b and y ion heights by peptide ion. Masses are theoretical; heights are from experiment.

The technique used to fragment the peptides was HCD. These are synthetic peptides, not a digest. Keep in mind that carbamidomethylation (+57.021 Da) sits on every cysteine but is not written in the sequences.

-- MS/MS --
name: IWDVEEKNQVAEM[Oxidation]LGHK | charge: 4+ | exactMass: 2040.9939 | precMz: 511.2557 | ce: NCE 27
m/z = 147.113; rel = 37.01; id = y1
m/z = 284.172; rel = 8.00; id = y2
m/z = 300.171; rel = 56.98; id = b2
m/z = 301.160; rel = 6.00; id = y5++
m/z = 341.193; rel = 24.00; id = y3
m/z = 365.681; rel = 9.00; id = y6++
m/z = 401.200; rel = 30.00; id = y7++
m/z = 415.198; rel = 29.00; id = b3
m/z = 424.224; rel = 7.00; id = y11+++
m/z = 450.734; rel = 25.00; id = y8++
m/z = 454.277; rel = 26.00; id = y4
m/z = 507.748; rel = 9.00; id = b8++
m/z = 514.266; rel = 13.00; id = b4
m/z = 514.763; rel = 20.00; id = y9++
m/z = 543.275; rel = 37.99; id = y14+++
m/z = 581.617; rel = 71.00; id = y15+++
m/z = 601.313; rel = 27.00; id = y5
m/z = 632.637; rel = 10.00; id = b16+++
m/z = 635.832; rel = 33.01; id = y11++
m/z = 643.309; rel = 29.00; id = b5
m/z = 643.644; rel = 100.00; id = y16+++
m/z = 700.354; rel = 52.00; id = y12++
m/z = 730.355; rel = 45.00; id = y6
m/z = 764.875; rel = 62.01; id = y13++
m/z = 801.392; rel = 74.02; id = y7
m/z = 871.923; rel = 20.00; id = y15++
m/z = 900.446; rel = 24.00; id = b7

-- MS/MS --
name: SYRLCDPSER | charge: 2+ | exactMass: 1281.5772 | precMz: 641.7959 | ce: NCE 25
m/z = 175.119; rel = 6.00; id = y1
m/z = 407.204; rel = 1.00; id = b3
m/z = 488.246; rel = 100.00; id = y4
m/z = 763.304; rel = 2.00; id = y6
m/z = 795.345; rel = 93.02; id = b6
m/z = 876.388; rel = 2.00; id = y7
m/z = 1108.473; rel = 4.00; id = b9

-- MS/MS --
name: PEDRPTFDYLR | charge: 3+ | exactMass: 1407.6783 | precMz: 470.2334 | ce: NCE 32
m/z = 175.119; rel = 13.00; id = y1
m/z = 227.103; rel = 3.00; id = b2
m/z = 249.619; rel = 2.00; id = b4++
m/z = 288.203; rel = 2.00; id = y2
m/z = 348.669; rel = 2.00; id = b6++
m/z = 451.266; rel = 20.00; id = y3
m/z = 456.235; rel = 2.00; id = y7++
m/z = 479.717; rel = 5.00; id = b8++
m/z = 498.231; rel = 2.00; id = b4
m/z = 534.285; rel = 20.00; id = y8++
m/z = 566.293; rel = 10.00; id = y4
m/z = 591.799; rel = 36.01; id = y9++
m/z = 656.320; rel = 100.00; id = y10++
m/z = 696.331; rel = 2.00; id = b6
m/z = 713.362; rel = 5.00; id = y5
m/z = 814.409; rel = 2.00; id = y6
m/z = 911.462; rel = 10.00; id = y7
m/z = 958.427; rel = 3.00; id = b8

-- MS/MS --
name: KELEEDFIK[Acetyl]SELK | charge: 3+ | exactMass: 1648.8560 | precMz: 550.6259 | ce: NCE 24
m/z = 147.113; rel = 6.00; id = y1
m/z = 258.145; rel = 1.00; id = b2
m/z = 260.197; rel = 9.00; id = y2
m/z = 323.692; rel = 15.00; id = y5++
m/z = 371.229; rel = 6.00; id = b3
m/z = 372.674; rel = 1.00; id = b6++
m/z = 380.234; rel = 18.99; id = y6++
m/z = 389.239; rel = 2.00; id = y3
m/z = 446.208; rel = 3.00; id = b7++
m/z = 453.768; rel = 7.00; id = y7++
m/z = 476.271; rel = 34.01; id = y4
m/z = 500.271; rel = 9.00; id = b4
m/z = 511.282; rel = 1.00; id = y8++
m/z = 587.803; rel = 4.00; id = b9++
m/z = 629.314; rel = 6.00; id = b5
m/z = 646.377; rel = 100.00; id = y5
m/z = 744.341; rel = 50.00; id = b6
m/z = 759.461; rel = 32.01; id = y6
m/z = 891.409; rel = 58.01; id = b7
m/z = 906.529; rel = 5.00; id = y7
m/z = 1004.494; rel = 10.00; id = b8

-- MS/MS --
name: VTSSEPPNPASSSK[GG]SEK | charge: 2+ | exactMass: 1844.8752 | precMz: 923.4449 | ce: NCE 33
m/z = 147.113; rel = 2.00; id = y1
m/z = 201.123; rel = 5.00; id = b2
m/z = 363.187; rel = 3.00; id = y3
m/z = 623.307; rel = 6.00; id = y11++
m/z = 671.833; rel = 100.00; id = y12++
m/z = 692.357; rel = 3.00; id = y5
m/z = 779.389; rel = 5.00; id = y6
m/z = 812.378; rel = 2.00; id = b8
m/z = 866.421; rel = 8.00; id = y7
m/z = 937.458; rel = 2.00; id = y8
m/z = 980.468; rel = 3.00; id = b10
m/z = 1034.511; rel = 30.00; id = y9
m/z = 1148.554; rel = 8.00; id = y10
m/z = 1245.607; rel = 17.00; id = y11
m/z = 1342.660; rel = 47.00; id = y12

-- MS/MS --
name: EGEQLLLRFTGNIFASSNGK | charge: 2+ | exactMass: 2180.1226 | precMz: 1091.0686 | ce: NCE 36
m/z = 147.113; rel = 56.01; id = y1
m/z = 204.134; rel = 91.02; id = y2
m/z = 318.177; rel = 73.00; id = y3
m/z = 405.209; rel = 60.01; id = y4
m/z = 492.241; rel = 100.00; id = y5
m/z = 563.278; rel = 60.99; id = y6
m/z = 670.341; rel = 24.00; id = b6
m/z = 679.857; rel = 39.99; id = b12++
m/z = 710.347; rel = 37.01; id = y7
m/z = 1187.642; rel = 18.99; id = b10
m/z = 1358.706; rel = 60.99; id = b12
m/z = 1471.790; rel = 23.00; id = b13
m/z = 1618.859; rel = 27.00; id = b14
m/z = 1689.896; rel = 18.99; id = b15

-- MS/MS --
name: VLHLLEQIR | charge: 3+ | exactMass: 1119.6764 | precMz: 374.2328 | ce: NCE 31
m/z = 175.119; rel = 60.01; id = y1
m/z = 288.203; rel = 45.00; id = y2
m/z = 350.219; rel = 100.00; id = b3
m/z = 416.262; rel = 71.00; id = y3
m/z = 454.769; rel = 37.99; id = y7++
m/z = 463.303; rel = 31.01; id = b4
m/z = 511.311; rel = 2.00; id = y8++
m/z = 545.304; rel = 56.98; id = y4
m/z = 576.387; rel = 12.00; id = b5
m/z = 658.388; rel = 60.99; id = y5
m/z = 705.429; rel = 1.00; id = b6
m/z = 771.472; rel = 96.00; id = y6
m/z = 908.531; rel = 2.00; id = y7

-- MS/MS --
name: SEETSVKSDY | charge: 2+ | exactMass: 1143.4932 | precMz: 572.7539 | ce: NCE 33
m/z = 182.081; rel = 33.01; id = y1
m/z = 217.082; rel = 100.00; id = b2
m/z = 297.108; rel = 6.00; id = y2
m/z = 346.124; rel = 21.00; id = b3
m/z = 384.140; rel = 3.00; id = y3
m/z = 400.195; rel = 3.00; id = y7++
m/z = 447.172; rel = 6.00; id = b4
m/z = 512.235; rel = 62.99; id = y4
m/z = 611.304; rel = 20.00; id = y5
m/z = 698.336; rel = 33.01; id = y6
m/z = 799.383; rel = 37.99; id = y7
m/z = 848.400; rel = 4.00; id = b8
m/z = 928.426; rel = 37.99; id = y8
m/z = 963.427; rel = 8.00; id = b9

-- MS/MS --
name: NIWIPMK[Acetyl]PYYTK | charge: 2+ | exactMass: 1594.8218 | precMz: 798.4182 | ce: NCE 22
m/z = 228.134; rel = 11.00; id = b2
m/z = 414.214; rel = 46.00; id = b3
m/z = 527.298; rel = 27.00; id = b4
m/z = 535.273; rel = 15.00; id = y8++
m/z = 591.815; rel = 2.00; id = y9++
m/z = 671.340; rel = 4.00; id = y5
m/z = 684.855; rel = 10.00; id = y10++
m/z = 841.445; rel = 1.00; id = y6
m/z = 925.496; rel = 2.00; id = b7
m/z = 1069.539; rel = 100.00; id = y8
m/z = 1182.623; rel = 14.00; id = y9
m/z = 1368.702; rel = 13.00; id = y10